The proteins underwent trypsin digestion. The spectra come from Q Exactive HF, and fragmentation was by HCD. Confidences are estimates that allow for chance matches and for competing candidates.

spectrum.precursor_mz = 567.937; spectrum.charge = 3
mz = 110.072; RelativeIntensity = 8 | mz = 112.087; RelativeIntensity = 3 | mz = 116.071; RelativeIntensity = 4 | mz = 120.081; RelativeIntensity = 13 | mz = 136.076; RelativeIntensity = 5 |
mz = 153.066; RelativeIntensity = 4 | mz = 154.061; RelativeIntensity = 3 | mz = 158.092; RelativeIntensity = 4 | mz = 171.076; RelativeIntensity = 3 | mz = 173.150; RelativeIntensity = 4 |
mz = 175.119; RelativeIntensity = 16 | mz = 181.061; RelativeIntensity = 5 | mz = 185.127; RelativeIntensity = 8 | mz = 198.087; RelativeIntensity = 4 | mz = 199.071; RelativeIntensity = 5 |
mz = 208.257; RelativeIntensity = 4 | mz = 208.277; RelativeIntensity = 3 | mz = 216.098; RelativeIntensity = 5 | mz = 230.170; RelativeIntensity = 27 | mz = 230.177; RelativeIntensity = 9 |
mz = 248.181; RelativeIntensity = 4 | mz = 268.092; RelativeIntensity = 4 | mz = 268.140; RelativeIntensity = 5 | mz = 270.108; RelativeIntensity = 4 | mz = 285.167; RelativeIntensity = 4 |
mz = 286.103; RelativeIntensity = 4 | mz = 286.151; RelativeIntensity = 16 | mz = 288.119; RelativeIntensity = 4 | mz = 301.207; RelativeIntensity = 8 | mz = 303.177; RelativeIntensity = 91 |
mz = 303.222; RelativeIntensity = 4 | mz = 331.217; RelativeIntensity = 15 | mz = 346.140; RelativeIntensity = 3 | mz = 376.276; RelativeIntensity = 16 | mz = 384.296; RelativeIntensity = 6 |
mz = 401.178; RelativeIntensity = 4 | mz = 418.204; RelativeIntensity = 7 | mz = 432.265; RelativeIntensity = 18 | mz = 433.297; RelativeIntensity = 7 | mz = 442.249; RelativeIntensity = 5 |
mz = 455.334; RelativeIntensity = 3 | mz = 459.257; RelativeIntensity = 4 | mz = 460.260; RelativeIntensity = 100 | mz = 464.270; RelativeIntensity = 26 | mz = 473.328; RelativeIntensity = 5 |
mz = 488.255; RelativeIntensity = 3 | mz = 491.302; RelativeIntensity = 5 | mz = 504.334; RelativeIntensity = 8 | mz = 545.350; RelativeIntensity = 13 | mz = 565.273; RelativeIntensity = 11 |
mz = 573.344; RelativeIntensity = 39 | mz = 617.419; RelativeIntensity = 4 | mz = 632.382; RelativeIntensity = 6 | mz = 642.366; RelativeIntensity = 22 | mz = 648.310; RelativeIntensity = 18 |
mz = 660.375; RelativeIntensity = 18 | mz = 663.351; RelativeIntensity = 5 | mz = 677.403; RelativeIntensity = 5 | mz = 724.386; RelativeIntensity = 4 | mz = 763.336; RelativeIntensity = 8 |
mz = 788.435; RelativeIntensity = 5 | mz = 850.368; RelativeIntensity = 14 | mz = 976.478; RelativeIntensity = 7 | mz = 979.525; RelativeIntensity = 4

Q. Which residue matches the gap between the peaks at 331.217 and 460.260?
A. That is a gap of 129.043, so it matches glutamate (E) (residue mass 129.043).

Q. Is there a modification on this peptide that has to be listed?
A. Yes, it carries a TMT 6/10/11-plex tag on the N-terminus and oxidation on M8.

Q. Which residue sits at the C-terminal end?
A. Arginine, R.

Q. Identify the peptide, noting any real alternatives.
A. (tmt)-TELSQSDM(ox)FDQR - very strong

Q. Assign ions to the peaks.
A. {"112.087": "immonium R-NH3", "120.081": "immonium F", "158.092": "y1-NH3+", "175.119": "y1+", "198.087": "int SQ-H2O", "216.098": "int SQ", "230.170": "cleaved tag", "285.167": "y2-H2O+", "286.151": "y2-NH3+", "303.177": "y2+", "303.222": "a1+", "331.217": "b1+", "401.178": "y3-NH3+", "418.204": "y3+", "432.265": "a2+", "442.249": "b2-H2O+", "460.260": "b2+", "545.350": "a3+", "565.273": "y4+", "573.344": "b3+", "632.382": "a4+", "642.366": "b4-H2O+", "648.310": "y5-CH4SO+", "660.375": "b4+", "763.336": "y6-CH4SO+", "788.435": "b5+", "850.368": "y7-CH4SO+"}

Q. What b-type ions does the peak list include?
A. b1, b2, b3, b4 and b5.

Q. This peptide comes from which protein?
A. Eukaryotic peptide chain release factor subunit 1 (ETF1, P62495), residues 234 to 245.